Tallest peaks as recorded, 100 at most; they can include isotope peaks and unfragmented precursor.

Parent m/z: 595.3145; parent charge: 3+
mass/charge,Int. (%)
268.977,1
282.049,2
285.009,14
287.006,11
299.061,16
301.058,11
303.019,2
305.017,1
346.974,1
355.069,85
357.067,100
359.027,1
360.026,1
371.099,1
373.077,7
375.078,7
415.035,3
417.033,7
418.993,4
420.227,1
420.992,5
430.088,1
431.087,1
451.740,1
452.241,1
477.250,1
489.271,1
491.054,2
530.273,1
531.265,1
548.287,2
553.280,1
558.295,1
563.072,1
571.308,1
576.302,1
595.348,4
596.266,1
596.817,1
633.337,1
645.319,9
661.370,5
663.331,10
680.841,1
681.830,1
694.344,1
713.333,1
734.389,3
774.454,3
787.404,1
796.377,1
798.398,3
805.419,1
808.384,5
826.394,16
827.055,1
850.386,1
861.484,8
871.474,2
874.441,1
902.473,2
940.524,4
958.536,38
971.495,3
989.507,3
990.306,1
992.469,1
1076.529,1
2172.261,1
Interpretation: MQLGGRLFYIGAGTSGR (60%)
Fragment matches:
y4 420.227
y5 477.250
y6 548.287
y11++ 571.308
b8++ 452.241
b16++ 805.419
y6-H2O 530.273

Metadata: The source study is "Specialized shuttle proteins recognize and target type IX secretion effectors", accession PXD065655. Sample: Flavobacterium johnsoniae. The sample: strain: CJ1827 (streptomycin-resistant derivative of ATCC 17061); material: cell lysate; medium: Casitone Yeast Extract (CYE); extract: anti-GFP co-immunoprecipitation after DSSO cross-linking. Proteolytic enzyme: trypsin. For these measurements the instrument was Q Exactive Plus. Where isotope peaks gave a fragment's charge, it was converted to its singly charged m/z.